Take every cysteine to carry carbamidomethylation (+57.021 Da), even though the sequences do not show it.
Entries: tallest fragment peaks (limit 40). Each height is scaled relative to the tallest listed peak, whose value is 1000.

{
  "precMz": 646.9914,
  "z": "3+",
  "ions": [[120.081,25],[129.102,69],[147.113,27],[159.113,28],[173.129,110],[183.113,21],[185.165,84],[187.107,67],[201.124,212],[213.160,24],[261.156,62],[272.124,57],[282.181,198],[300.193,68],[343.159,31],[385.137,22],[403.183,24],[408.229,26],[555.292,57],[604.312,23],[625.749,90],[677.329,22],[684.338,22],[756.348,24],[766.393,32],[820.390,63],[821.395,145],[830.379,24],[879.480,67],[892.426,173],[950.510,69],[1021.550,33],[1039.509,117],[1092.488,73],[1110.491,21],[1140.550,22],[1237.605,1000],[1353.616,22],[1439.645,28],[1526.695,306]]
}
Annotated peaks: y10 (1237.605); y13 (1526.695); b2 (201.124); b3-H2O (282.181); y7 (892.426); y6 (821.395); y8 (1039.509); a2 (173.129); int. VL-CO (185.165); y1-H2O (129.102); b3 (300.193); int. SV (187.107); y14++ (820.390); y2 (261.156); y4 (555.292); int. SV-CO (159.113); y1 (147.113); y3 (408.229); imm. F (120.081); int. LSSD (403.183); int. VL (213.160); y5 (684.338); y9 (1140.550); b2-H2O (183.113)
Proposed peptide: LSVLSSDPTFAHEFFNK
Posterior probability: 99%
Formula: C90H131N21O27
Monoisotopic mass: 1937.9523 Da
Error: +0.0 ppm
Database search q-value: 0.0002
Source protein: Engulfment and cell motility protein 1 (LOC113497273, A0A7E5VW33)
Location: 123-139
Protein's organism: Trichoplusia ni
Measured neutral mass: 1937.952 Da
Residues whose order the peaks leave open: L1-S2, S5-D7

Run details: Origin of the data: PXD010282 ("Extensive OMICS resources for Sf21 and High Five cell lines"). The study's record names Spodoptera frugiperda and Trichoplusia ni. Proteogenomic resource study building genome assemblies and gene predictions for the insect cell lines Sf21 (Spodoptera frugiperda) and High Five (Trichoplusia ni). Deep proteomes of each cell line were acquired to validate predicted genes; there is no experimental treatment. Proteins were subjected to digestion with trypsin. The software merged each recognised isotope cluster into one peak at charge 1.